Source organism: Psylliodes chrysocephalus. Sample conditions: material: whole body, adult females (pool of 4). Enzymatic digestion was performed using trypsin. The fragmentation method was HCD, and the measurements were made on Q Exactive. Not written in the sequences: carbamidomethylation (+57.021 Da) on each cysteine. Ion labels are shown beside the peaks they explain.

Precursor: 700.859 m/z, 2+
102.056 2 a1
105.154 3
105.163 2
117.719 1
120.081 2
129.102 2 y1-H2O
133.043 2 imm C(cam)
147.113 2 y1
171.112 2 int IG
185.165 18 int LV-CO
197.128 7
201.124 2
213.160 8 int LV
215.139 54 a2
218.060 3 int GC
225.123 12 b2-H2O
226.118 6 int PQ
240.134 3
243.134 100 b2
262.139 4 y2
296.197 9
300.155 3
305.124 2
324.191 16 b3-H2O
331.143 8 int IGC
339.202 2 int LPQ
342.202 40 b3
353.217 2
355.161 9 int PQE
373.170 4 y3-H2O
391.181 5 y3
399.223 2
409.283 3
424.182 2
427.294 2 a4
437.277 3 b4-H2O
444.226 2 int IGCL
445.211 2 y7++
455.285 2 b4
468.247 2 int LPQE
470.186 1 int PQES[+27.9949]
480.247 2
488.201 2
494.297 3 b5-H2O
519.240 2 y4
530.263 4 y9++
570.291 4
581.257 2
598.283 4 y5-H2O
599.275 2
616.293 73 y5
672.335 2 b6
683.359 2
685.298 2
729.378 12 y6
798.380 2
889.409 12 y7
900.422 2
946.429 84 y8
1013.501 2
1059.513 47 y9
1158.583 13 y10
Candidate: ELVIGCLPQES[+27.9949]K - 90%
PTMs: formylation on S11 | Molecular formula: C60H101N15O21S | Calculated monoisotopic mass: 1399.7017 Da | Share of listed intensity explained: 90% | Bonds covered: 10 of 11 | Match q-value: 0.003